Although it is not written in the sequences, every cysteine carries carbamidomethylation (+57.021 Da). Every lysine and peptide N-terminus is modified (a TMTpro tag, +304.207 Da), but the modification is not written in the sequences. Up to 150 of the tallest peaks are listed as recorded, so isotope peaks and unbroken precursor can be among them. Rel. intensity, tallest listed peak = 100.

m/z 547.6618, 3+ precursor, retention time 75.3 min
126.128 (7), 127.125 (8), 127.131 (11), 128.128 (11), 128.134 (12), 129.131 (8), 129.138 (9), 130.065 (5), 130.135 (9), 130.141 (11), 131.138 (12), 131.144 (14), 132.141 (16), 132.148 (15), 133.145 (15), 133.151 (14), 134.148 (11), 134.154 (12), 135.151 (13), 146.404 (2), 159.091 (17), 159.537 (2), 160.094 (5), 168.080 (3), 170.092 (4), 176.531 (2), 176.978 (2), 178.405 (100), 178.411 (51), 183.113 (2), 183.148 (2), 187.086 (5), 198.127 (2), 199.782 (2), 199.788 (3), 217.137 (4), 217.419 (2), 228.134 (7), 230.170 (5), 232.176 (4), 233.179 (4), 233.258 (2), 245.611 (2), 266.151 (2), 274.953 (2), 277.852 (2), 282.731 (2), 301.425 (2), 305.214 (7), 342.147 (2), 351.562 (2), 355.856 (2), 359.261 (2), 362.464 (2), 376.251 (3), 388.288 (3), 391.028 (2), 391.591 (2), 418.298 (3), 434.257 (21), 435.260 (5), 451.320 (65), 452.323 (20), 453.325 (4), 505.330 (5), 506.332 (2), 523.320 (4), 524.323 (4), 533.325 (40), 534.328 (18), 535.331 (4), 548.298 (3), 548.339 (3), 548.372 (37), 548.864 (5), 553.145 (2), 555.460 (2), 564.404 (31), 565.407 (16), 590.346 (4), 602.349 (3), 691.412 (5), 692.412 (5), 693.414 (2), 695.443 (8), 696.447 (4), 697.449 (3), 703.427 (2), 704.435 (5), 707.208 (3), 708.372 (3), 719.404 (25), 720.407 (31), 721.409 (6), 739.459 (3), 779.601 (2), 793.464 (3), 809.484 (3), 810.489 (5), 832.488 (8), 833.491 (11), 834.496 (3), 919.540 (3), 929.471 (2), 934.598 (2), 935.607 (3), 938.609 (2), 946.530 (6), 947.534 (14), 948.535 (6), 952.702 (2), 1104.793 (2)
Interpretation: EVWLNMLK, confident
Error: +1.2 ppm; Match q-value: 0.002; Protein match: G1/S-specific cyclin-E2 (CCNE2, O96020); Protein positions: 112-119; Order not fixed by the main ion series: none
Peaks accounted for:
451.320,y1
564.404,y2
695.443,y3
809.484,y4
434.257,b1
533.325,b2
719.404,b3
832.488,b4
946.530,b5
505.330,a2
691.412,a3
159.091,imm W
305.214,intact tag
126.128,reporter ion
127.125,reporter ion
127.131,reporter ion
128.128,reporter ion
128.134,reporter ion
129.131,reporter ion
129.138,reporter ion
130.135,reporter ion
130.141,reporter ion
131.138,reporter ion
131.144,reporter ion
132.141,reporter ion
132.148,reporter ion
133.145,reporter ion
133.151,reporter ion
134.148,reporter ion
134.154,reporter ion
135.151,reporter ion
160.094,imm W 13C
435.260,b1 13C
452.323,y1 13C
453.325,y1 13C2
506.332,a2 13C
534.328,b2 13C
535.331,b2 13C2
565.407,y2 13C
696.447,y3 13C
697.449,y3 13C2

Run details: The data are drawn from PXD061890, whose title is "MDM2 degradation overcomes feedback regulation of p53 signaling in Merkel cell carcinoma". Sample from Homo sapiens. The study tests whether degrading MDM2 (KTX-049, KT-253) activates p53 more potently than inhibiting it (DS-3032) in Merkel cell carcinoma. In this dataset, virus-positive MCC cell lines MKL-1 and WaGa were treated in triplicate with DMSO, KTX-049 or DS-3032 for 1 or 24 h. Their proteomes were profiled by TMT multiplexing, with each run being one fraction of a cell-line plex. The digestion used trypsin. Precursors were fragmented using HCD; instrument: Orbitrap Fusion Lumos.